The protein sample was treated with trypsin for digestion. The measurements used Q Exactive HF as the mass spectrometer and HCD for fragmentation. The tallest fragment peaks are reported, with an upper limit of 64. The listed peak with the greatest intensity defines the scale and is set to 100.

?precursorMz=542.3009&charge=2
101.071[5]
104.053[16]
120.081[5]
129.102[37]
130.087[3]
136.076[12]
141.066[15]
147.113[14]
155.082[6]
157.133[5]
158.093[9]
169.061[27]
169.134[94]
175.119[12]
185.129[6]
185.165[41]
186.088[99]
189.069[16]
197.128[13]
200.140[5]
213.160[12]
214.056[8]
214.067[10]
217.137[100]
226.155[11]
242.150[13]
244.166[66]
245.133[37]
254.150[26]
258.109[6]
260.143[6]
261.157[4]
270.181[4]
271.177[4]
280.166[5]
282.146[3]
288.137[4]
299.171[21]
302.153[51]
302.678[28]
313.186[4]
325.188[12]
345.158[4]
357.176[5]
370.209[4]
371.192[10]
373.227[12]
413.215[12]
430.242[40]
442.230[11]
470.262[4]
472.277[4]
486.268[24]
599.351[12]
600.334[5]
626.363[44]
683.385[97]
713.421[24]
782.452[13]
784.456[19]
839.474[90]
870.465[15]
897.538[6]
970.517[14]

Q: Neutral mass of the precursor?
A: Taking the proton mass 1.00728 off the m/z and then multiplying by 2 gives 1082.587 Da.

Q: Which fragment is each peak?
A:
y1+: 175.119
y4+: 430.242
y6+: 626.363
y7+: 683.385
y8+: 782.452
y9+: 839.474
y10+: 970.517
b2+: 245.133
b3+: 302.153
y1-NH3+: 158.093
y4-NH3+: 413.215
a2+: 217.137
int. VGP: 254.150
int. MGV: 288.137
int. MGVG: 345.158
immonium M: 104.053

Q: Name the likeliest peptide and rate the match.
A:
1. IMGVGPVPASR (prob. 90%)
Likely co-fragmented peptide: IVGVDLPQNK, charge 2, m/z 541.82; its peaks: y1+ 147.113, b2+ 213.160, y2+ 261.157, b3+ 270.181, y4+ 486.268, y5+ 599.351, y8+ 870.465